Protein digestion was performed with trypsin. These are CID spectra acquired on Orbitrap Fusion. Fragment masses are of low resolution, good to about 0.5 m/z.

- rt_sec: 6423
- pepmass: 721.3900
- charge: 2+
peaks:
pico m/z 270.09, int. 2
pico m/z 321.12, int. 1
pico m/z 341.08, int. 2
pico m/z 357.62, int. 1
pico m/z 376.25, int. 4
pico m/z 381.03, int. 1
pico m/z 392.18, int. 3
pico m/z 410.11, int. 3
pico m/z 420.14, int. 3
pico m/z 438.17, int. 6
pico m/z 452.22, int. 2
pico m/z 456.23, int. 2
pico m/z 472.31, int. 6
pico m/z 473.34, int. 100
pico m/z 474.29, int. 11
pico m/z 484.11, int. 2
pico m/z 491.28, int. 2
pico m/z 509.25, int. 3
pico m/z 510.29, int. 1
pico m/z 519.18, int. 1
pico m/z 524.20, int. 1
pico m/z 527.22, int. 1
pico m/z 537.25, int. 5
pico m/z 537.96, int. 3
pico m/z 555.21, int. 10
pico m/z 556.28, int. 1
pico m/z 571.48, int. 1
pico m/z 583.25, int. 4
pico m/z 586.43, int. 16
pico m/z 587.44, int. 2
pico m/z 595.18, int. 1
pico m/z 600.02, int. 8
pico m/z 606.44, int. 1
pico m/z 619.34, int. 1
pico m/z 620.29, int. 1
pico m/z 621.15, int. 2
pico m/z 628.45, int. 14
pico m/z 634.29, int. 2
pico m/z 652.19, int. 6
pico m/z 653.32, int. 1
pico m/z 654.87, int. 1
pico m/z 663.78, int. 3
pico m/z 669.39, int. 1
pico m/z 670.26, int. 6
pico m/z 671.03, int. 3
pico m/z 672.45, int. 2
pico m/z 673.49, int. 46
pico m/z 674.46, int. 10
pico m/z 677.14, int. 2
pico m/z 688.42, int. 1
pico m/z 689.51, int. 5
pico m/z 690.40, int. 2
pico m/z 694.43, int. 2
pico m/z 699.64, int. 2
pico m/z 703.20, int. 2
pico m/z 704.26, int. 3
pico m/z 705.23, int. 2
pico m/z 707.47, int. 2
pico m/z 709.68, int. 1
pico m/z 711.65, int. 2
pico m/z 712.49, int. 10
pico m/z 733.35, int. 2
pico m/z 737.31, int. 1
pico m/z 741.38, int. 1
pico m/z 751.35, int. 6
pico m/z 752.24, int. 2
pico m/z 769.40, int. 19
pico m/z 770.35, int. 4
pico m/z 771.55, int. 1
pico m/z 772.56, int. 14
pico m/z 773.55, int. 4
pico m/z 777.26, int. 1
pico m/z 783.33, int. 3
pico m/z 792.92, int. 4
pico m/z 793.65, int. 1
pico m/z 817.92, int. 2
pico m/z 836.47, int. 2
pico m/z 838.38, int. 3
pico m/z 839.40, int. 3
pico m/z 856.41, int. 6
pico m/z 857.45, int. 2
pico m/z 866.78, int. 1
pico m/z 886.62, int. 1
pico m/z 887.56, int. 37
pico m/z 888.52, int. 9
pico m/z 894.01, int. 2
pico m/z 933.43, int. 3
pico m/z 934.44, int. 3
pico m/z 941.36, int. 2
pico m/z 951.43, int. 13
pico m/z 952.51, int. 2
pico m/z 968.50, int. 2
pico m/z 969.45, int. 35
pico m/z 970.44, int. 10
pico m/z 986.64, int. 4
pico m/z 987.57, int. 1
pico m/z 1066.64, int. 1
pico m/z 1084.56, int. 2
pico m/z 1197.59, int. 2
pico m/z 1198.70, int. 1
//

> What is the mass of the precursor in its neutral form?
Applying (m/z − 1.00728) × 2 yields 1440.765 Da.

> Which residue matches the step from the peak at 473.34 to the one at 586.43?
Taking the difference yields 113.09, in agreement with leucine or isoleucine (L/I), residue mass 113.08.

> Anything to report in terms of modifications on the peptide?
Yes, list a TMT 6/10/11-plex tag on K12.

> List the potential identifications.
GEGPDVDVSLPK(tmt) (99%)

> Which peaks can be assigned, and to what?
473.34 y2; 673.49 y4; 887.56 y6; 969.45 b10; 769.40 b8; 586.43 y3; 628.45 y10++; 772.56 y5; 951.43 b10-H2O; 474.29 y2 M+1; 555.21 b6; 674.46 y4 M+1; 970.44 b10 M+1; 712.49 p-H2O++; 888.52 y6 M+1; 600.02 y9++; 856.41 b9; 751.35 b8-H2O; 652.19 b7-H2O; 670.26 b7; 438.17 b5-H2O; 537.25 b6-H2O; 376.25 y1; 986.64 y7; 773.55 y5 M+1; 770.35 b8 M+1; 838.38 b9-H2O; 587.44 y3 M+1; 752.24 b8-H2O M+1; 857.45 b9 M+1; 952.51 b10-H2O M+1; 456.23 b5; 987.57 y7 M+1; 556.28 b6 M+1; 653.32 b7-H2O M+1